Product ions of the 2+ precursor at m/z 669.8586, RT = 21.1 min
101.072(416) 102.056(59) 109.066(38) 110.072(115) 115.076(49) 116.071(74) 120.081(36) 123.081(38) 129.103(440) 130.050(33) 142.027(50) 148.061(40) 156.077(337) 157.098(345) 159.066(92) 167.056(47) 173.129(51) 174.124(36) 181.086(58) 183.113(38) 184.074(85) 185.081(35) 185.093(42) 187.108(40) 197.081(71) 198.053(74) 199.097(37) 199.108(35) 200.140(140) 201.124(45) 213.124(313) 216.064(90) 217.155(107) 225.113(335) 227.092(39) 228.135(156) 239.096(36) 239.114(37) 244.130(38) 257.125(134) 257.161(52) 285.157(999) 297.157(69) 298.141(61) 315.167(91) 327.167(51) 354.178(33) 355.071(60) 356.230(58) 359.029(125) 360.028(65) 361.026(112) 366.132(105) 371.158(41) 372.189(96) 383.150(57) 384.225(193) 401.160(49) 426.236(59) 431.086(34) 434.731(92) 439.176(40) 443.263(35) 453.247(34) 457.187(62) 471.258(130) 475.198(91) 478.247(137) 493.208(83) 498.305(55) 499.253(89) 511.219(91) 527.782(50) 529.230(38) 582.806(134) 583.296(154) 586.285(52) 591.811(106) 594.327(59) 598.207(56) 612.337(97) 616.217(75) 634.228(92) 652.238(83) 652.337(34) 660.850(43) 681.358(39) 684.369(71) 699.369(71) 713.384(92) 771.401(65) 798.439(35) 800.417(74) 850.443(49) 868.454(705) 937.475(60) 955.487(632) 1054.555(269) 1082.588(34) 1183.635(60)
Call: GVQVSPSGEKITH
ID confidence: 99%
Calculated mass: 1337.6939 Da | Error: +6.5 ppm | Explained intensity: 63% | Bonds covered: 9 of 12 | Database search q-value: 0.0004 | Organism: Mus musculus | Measured neutral mass: 1337.703 Da
Matched peaks:
101.072  Q immonium
102.056  E immonium
110.072  H immonium
129.103  a(2)
156.077  y(1)
157.098  b(2)
185.093  int(SP)
187.108  int(VS)
200.140  int(VQ-CO)
228.135  int(VQ)
239.114  y(2)-H2O
257.125  y(2)
257.161  a(3)
285.157  b(3)
297.157  int(QVS-H2O)
315.167  int(QVS)
356.230  a(4)
371.158  int(PSGE)
384.225  b(4)
434.731  y(8)++
443.263  a(5)
453.247  b(5)-H2O
471.258  b(5)
478.247  y(9)++
498.305  y(4)
499.253  int(PSGEK)
527.782  y(10)++
582.806  y(11)-H2O++
583.296  y(11)-NH3++
591.811  y(11)++
612.337  int(PSGEKI)
660.850  precursor-H2O++
684.369  y(6)
771.401  y(7)
850.443  y(8)-H2O
868.454  y(8)
937.475  y(9)-H2O
955.487  y(9)
1054.555  y(10)
1082.588  b(11)
1183.635  b(12)

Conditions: The sample originates from Mus musculus. Sample conditions: material: brain; strain: C57BL/KS; genotype: Lepr db/+; health: lean control; time: age 15 weeks. Prep note: protease digestion skipped. Precursor fragmentation: HCD.